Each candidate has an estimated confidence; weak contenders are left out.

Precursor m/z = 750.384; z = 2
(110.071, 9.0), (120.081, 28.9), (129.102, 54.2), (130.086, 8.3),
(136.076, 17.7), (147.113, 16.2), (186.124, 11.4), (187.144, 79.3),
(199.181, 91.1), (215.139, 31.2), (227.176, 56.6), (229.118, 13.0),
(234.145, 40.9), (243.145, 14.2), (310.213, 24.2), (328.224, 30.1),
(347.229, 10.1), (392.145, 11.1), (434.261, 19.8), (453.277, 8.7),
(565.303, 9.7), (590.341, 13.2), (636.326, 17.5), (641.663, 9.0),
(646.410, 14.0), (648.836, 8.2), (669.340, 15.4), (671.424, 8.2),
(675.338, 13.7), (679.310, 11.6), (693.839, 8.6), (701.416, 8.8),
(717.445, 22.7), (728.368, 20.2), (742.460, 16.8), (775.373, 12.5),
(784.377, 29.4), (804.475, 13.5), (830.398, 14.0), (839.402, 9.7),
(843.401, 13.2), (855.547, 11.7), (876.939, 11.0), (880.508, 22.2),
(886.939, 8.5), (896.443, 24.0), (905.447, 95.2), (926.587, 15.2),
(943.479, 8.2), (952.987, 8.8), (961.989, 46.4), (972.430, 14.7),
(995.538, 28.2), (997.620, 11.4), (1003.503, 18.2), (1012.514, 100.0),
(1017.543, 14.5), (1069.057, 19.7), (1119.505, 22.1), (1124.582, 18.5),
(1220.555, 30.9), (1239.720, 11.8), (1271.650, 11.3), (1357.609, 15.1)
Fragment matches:
y1-18 129.102
immonium F 120.081
y8 995.538
y6 717.445
y7 880.508
y9 1124.582
immonium Y 136.076
y10(2+) 636.326
y1 147.113
y5 646.410
b2 229.118
y10 1271.650
y11(2+) 693.839
y1-17 130.086
Proposed sequence: LDFEDYAMLVRK, very high, 99%
Modified residues: none
Theoretical neutral mass: 1498.7490 Da
Cleavages seen: 8 of 11
Protein: Co-chaperone DjlA N-terminal domain-containing protein (Celly_1748, F0RBF0)
Likely co-fragmented peptide: IFGGQAAIAGNILVR, 2+, precursor 750.44. Ions: y6 671.424, y7 742.460, y8 855.547, y10 997.620, y13 1239.720

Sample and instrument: Species listed for the study: Cellulophaga lytica and Pseudosulfitobacter pseudonitzschiae. Sample details: material: cells from agar colonies; medium: RMAR agar (1.2% agar). The enzyme used for digestion was trypsin. Acquisition details: instrument Orbitrap Exploris 480, fragmentation HCD.